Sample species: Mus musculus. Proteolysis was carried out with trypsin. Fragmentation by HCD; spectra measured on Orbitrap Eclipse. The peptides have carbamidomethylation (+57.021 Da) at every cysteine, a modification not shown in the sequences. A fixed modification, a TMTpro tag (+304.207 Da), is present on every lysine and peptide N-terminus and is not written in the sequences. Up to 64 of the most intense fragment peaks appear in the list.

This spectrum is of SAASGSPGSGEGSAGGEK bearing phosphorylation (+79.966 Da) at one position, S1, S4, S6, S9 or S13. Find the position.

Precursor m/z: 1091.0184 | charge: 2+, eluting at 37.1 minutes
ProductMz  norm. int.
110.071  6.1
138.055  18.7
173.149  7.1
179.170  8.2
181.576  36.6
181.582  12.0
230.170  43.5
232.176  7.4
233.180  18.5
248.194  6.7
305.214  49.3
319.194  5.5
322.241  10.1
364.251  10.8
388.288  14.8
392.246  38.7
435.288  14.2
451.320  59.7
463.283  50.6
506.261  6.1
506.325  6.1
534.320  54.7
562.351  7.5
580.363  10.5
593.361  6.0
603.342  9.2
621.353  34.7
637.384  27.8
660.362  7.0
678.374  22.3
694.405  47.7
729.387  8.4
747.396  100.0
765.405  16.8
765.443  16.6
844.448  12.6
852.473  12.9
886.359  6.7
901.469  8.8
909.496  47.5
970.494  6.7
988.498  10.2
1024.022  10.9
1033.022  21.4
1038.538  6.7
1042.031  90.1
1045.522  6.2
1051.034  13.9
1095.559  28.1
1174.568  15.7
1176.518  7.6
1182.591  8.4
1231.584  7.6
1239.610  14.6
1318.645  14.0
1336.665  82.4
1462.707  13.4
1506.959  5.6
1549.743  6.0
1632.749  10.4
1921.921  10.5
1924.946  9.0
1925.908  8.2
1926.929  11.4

There is a fit between b4 at 621.353 and b5 at 678.374 and S6, and none between b4 at 621.353 and b5 at 678.374 and S4. Modification at S6 explains y10 at 1182.591, y11 at 1239.610 and y12 at 1336.665; modification at S9 does not. When tested against b1 at 392.246, b2 at 463.283 and b3 at 534.320, the placement at S6 holds and the placement at S1 does not. Assigned site S6: SAASGS(+79.97)PGSGEGSAGGEK.

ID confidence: almost certain
Fragment annotation:
305.214 tag ion
364.251 a1
392.246 b1
435.288 a2
451.320 y1
463.283 b2
506.325 a3
534.320 b3
562.351 y2-H2O
580.363 y2
593.361 a4
603.342 b4-H2O
621.353 b4
637.384 y3
660.362 b5-H2O
678.374 b5
694.405 y4
747.396 b6-H3PO4
765.443 y5
844.448 b7-H3PO4
852.473 y6
901.469 b8-H3PO4
909.496 y7
988.498 b9-H3PO4
1038.538 y8
1042.031 precursor-H3PO4++
1045.522 b10-H3PO4
1095.559 y9
1174.568 b11-H3PO4
1182.591 y10
1231.584 b12-H3PO4
1239.610 y11
1336.665 y12
1462.707 y14-H3PO4
1549.743 y15-H3PO4
1632.749 b17-H3PO4